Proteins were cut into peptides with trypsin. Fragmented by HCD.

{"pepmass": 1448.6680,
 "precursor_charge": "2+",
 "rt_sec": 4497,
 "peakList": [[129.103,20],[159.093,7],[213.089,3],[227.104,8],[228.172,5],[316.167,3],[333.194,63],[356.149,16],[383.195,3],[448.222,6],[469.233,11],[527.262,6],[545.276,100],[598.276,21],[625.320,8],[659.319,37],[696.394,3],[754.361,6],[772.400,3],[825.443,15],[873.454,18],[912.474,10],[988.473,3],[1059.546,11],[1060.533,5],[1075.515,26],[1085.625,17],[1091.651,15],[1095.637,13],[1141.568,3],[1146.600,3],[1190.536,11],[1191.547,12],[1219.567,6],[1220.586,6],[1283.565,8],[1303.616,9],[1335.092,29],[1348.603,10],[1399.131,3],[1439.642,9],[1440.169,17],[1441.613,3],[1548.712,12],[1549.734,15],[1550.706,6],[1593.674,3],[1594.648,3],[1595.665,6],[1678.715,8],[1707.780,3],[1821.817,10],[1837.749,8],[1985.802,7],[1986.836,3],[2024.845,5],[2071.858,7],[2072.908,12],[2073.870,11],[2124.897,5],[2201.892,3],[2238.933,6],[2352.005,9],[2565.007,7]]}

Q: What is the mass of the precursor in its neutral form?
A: 2895.321 Da, obtained as 2 × (m/z − 1.00728).

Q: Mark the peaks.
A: y1-H2O at 129.103 | W immonium at 159.093 | int PD at 213.089 | int PE at 227.104 | b2 at 228.172 | y2-NH3 at 316.167 | y2 at 333.194 | int PEE at 356.149 | y3 at 448.222 | int PEEL at 469.233 | y4-H2O at 527.262 | y4 at 545.276 | int PEELE at 598.276 | y5 at 659.319 | b6 at 696.394 | y6 at 772.400 | b7 at 825.443 | y7 at 873.454 | b8 at 912.474 | y8 at 988.473 | b9 at 1059.546 | y9 at 1075.515 | y10 at 1190.536 | y10 M+1 at 1191.547 | b10 at 1219.567 | y11 at 1303.616 | y23++ at 1335.092 | b11 at 1348.603 | y24++ at 1399.131 | precursor-H2O++ at 1439.642 | precursor-NH3++ at 1440.169 | y14 at 1548.712 | b14 at 1593.674 | b16 at 1821.817 | y18 at 2071.858 | b19 at 2124.897

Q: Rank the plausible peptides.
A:
* VKPEELESFC(cam)EGGMLDSDTLNPDWK (prob. 99%)

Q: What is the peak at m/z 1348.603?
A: m/z 1348.603 is assigned as b11, that is, the first 11 residues (VKPEELESFCE), charge 1+.

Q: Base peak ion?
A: Identity of m/z 545.276: y4 - the last 4 residues (PDWK), charge 1+.

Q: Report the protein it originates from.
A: SR-related and CTD-associated factor 4 (SCAF4, O95104), residues 607 to 631.